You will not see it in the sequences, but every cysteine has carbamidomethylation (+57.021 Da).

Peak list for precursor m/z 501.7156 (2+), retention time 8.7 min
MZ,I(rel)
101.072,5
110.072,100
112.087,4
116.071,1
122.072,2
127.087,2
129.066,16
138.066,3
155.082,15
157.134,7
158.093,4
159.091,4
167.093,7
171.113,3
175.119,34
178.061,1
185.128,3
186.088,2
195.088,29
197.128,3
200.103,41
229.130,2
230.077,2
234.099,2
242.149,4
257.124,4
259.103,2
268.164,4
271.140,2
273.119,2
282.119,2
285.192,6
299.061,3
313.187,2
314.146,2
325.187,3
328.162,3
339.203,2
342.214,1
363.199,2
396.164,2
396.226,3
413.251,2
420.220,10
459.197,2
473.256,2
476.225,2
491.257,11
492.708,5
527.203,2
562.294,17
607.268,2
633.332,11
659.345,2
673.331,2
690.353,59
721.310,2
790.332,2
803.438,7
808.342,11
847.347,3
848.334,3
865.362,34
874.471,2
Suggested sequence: HGSNMWDR
Confidence: very high
Molecular formula: C41H59N15O13S | Theoretical neutral mass: 1001.4137 Da | Mass error: +2.9 ppm | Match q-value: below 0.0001 | Source protein: Uncharacterized protein (CHLRE_07g326650v5, A0A2K3DJL3) | Neutral mass: 1001.417 Da
Annotated peaks:
175.119,y1+
476.225,y3+
607.268,y4+
721.310,y5+
808.342,y6+
865.362,y7+
195.088,b2+
282.119,b3+
396.164,b4+
527.203,b5+
158.093,y1-NH3+
273.119,y2-NH3+
459.197,y3-NH3+
790.332,y6-H2O+
847.347,y7-H2O+
848.334,y7-NH3+
167.093,a2+
492.708,p-H2O++
259.103,GSN internal
110.072,imm. H
112.087,imm. R-NH3
159.091,imm. W

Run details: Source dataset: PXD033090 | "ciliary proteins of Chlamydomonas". The sample analysed here came from Chlamydomonas reinhardtii. Sample conditions: strain: 21gr (CC-1690, mt+); genotype: wild type; material: cilia. Protease used: trypsin. Mass spectrometer: Q Exactive HF. Fragmentation method: HCD.